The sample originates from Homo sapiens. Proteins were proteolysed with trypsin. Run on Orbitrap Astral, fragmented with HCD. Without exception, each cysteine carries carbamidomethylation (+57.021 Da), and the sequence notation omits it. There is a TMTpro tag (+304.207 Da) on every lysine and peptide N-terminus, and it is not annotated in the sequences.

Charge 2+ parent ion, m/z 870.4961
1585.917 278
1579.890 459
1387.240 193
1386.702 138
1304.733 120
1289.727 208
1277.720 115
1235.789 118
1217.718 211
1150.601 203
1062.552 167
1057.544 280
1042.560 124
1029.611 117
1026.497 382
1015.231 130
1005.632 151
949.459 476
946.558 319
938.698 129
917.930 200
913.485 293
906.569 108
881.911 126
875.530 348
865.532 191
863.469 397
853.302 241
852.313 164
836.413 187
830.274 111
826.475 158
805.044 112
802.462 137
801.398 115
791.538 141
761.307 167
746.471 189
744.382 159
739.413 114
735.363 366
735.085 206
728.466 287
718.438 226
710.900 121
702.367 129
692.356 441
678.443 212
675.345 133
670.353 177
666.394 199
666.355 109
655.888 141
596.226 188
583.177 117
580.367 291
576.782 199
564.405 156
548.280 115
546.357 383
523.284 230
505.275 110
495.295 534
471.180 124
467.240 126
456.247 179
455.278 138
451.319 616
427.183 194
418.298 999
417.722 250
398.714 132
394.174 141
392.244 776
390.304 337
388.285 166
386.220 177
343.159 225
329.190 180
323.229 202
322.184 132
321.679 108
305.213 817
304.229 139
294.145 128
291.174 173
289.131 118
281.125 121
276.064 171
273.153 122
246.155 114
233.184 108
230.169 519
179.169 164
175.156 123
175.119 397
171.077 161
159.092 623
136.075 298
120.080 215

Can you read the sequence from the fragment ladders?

Since the precursor at m/z 870.4961 has charge 2+, its neutral mass is 1738.978 Da.

y ladder from the C-terminus, baseline water + proton = 19.018:
y1 451.319: +432.301 = K(+304.21)
y2 564.405: +113.086 = L/I
y3 678.443: +114.038 = N
y4 791.538: +113.095 = L/I
y5 906.569: +115.031 = D
y6 1005.632: +99.063 = V
y8 1217.718: +212.086 = perhaps D + P (order unknown)
From the end of the y ladder to the whole peptide (MH+): 522.27 = perhaps A + M(+15.99), or M + S, after taking off the terminal +304.21 (order unknown)

With a proton (1.007) as the starting point, the b ladder from the N-terminus reads:
b1 392.244: +391.237 = S with the terminal +304.21
b2 523.284: +131.040 = M
b4 735.363: +212.079 = perhaps D + P (order unknown)
b6 949.459: +214.096 = perhaps D + V (order unknown)
b7 1062.552: +113.093 = L/I
Step from the last b ion to MH+ less water: 659.42 = a gap, not read here

Combined: SM[gap 212.079]VDLNLK. These steps give only the mass of each gap. Mass does not tell L from I, so L stands for either.

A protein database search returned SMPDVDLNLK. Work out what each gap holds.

212.079: PD, 212.080 by calculation
The peptide's calculated mass is 1738.978 Da.

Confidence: 0.99
Explained peaks:
305.213 → tag ion
392.244 → b1
451.319 → y1
495.295 → a2
505.275 → b2-H2O
523.284 → b2
564.405 → y2
666.355 → y9-NH3++
678.443 → y3
735.363 → b4
791.538 → y4
906.569 → y5
949.459 → b6
1005.632 → y6
1062.552 → b7
1217.718 → y8